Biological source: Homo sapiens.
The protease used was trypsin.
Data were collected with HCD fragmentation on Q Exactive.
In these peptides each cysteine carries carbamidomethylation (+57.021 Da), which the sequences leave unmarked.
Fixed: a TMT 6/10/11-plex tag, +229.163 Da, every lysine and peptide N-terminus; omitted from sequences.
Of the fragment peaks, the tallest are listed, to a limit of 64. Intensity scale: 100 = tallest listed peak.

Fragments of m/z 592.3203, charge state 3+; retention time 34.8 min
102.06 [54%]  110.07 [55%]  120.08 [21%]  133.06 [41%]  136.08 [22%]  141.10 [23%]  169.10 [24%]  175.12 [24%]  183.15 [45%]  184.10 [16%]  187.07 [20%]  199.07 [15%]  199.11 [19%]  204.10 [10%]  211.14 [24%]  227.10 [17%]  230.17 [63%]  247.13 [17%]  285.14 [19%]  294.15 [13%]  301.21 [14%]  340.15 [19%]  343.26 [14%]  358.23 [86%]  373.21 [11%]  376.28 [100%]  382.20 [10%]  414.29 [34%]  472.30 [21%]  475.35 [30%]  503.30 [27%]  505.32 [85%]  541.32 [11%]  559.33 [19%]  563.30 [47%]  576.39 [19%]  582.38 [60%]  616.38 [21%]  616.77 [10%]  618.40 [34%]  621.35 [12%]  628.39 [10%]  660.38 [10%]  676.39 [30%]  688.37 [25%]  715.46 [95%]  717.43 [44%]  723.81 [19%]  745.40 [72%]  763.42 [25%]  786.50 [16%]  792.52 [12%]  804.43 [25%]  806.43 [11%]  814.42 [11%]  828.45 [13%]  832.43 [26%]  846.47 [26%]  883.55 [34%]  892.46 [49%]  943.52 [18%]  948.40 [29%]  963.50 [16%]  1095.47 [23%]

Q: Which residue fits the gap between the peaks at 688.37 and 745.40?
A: The residue mass of glycine (G) is 57.02, which matches the gap of 57.03.

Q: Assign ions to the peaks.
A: 175.12 y1, 503.30 y4, 616.38 y5, 717.43 y6, 846.47 y7, 943.52 y8, 343.26 b1, 472.30 b2, 559.33 b3, 688.37 b4, 745.40 b5, 832.43 b6, 541.32 b3-H2O, 814.42 b6-H2O, 660.38 a4, 804.43 a6, 102.06 imm. E, 230.17 intact tag

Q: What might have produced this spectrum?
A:
  LESEGSPETLTNLR (near certain, 99%)

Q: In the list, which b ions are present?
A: b1, b2, b3, b4, b5 and b6.

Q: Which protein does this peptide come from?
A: Very-long-chain (3R)-3-hydroxyacyl-CoA dehydratase 3 (HACD3, Q9P035), residues 133 to 146.

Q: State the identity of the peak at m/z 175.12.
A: m/z 175.12 = y1; the last residue (R), charge 1+.